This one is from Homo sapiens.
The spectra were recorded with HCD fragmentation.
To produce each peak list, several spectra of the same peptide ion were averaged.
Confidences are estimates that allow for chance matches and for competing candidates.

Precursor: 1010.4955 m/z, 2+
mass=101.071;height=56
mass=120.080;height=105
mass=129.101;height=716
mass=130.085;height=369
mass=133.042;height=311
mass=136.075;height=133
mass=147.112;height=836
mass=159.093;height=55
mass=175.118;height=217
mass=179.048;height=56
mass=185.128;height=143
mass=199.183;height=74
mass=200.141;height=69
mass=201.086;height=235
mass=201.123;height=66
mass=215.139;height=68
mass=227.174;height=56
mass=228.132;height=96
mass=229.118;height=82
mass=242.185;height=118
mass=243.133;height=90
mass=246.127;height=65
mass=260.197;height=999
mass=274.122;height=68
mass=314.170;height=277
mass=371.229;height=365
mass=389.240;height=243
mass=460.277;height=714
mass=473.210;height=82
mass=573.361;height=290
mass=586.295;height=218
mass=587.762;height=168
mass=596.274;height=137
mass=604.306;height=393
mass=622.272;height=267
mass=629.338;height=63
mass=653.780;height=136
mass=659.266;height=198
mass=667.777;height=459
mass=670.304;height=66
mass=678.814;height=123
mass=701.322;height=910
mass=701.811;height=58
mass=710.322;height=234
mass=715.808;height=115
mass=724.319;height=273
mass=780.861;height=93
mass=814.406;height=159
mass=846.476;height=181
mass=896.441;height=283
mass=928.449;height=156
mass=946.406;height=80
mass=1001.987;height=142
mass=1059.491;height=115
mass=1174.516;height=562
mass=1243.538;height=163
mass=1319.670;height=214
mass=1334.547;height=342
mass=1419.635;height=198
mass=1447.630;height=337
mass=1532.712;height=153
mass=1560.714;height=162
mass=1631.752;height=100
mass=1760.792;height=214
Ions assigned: 147.112: y1 | 260.197: y2 | 389.240: y3 | 460.277: y4 | 573.361: y5 | 846.476: y7 | 1319.670: y11 | 896.441: y15(2+) | 229.118: b2 | 586.295: b5 | 701.322: b6 | 814.406: b7 | 928.449: b8 | 1059.491: b9 | 1174.516: b10 | 587.762: b10(2+) | 1334.547: b11 | 667.777: b11(2+) | 1447.630: b12 | 724.319: b12(2+) | 1560.714: b13 | 780.861: b13(2+) | 1631.752: b14 | 1760.792: b15 | 129.101: y1-18 | 130.085: y1-17 | 242.185: y2-18 | 371.229: y3-18 | 659.266: b11-17(2+) | 715.808: b12-17(2+) | 201.123: a2 | 1419.635: a12 | 1532.712: a13 | 1001.987: precursor-17(2+) | 185.128: internal IA | 199.183: internal II-28 | 200.141: internal LN-28 | 201.086: internal AE | 215.139: internal EI-28 | 227.174: internal II | 228.132: internal LN | 243.133: internal EI | 246.127: internal C(+57.02)I-28 | 274.122: internal C(+57.02)I | 314.170: internal IAE | 473.210: internal DNSR | 133.042: C(cam) immonium
Possible sequences:
- LDNSRDLNMDC(+57.02)IIAEIK - very high
Mods: carbamidomethylation on C11; Theoretical neutral mass: 2018.9765 Da; Cleavages seen: 13 of 16; Order taken from the database: L1-D2, N3-R5